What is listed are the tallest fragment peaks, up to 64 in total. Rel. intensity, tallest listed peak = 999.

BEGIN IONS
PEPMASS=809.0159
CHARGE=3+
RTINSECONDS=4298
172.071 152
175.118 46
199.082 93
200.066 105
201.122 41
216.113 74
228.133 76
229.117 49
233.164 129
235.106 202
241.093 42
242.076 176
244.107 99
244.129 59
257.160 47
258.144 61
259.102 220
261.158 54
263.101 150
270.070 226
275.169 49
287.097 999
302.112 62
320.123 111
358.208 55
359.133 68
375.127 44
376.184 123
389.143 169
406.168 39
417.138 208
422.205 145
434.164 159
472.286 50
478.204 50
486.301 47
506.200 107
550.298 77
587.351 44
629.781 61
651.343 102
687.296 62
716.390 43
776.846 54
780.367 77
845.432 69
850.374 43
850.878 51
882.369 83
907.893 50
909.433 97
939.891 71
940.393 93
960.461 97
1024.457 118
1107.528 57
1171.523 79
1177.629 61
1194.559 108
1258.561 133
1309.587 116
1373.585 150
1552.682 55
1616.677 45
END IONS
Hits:
- [+57.0215]-NDFIDFGWDSFDEETKM[+15.9949]QK - 0.80
- ND[+57.0215]FIDFGWDSFDEETKM[+15.9949]QK - 0.05
Observed mass: 2424.026 Da
Interpreted peaks (best match): 172.071: b1; 201.122: int ID-CO; 216.113: int GW-CO; 229.117: int ID; 233.164: int FI-CO; 235.106: int SF; 244.107: int GW; 257.160: y2-H2O; 258.144: y2-NH3; 259.102: a2; 261.158: int FI; 263.101: int DF; 270.070: b2-NH3; 275.169: y2; 287.097: b2; 302.112: int WD; 320.123: int DFG; 358.208: y3-CH4SO; 359.133: int GWD; 376.184: int DFI; 389.143: int WDS; 406.168: a3; 417.138: b3-NH3; 422.205: y3; 434.164: b3; 486.301: y4-CH4SO; 506.200: int DFGW; 550.298: y4; 587.351: y5-CH4SO; 629.781: y10^2; 651.343: y5; 687.296: y11^2; 716.390: y6-CH4SO; 845.432: y7-CH4SO; 850.374: y14-CH4SO^2; 850.878: y14-CH4SO^2 isotope; 882.369: y14^2; 907.893: y15-CH4SO^2; 909.433: y7; 939.891: y15^2; 940.393: y15^2 isotope; 960.461: y8-CH4SO; 1024.457: y8; 1107.528: y9-CH4SO; 1171.523: y9; 1194.559: y10-CH4SO; 1258.561: y10; 1309.587: y11-CH4SO; 1373.585: y11; 1552.682: y13-CH4SO; 1616.677: y13

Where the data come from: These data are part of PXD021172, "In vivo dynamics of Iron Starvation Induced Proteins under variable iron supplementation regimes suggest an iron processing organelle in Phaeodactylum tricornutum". This sample is of Phaeodactylum tricornutum origin. Conditions of this sample: material: cells. Digested with trypsin. Instrument: Q Exactive Plus.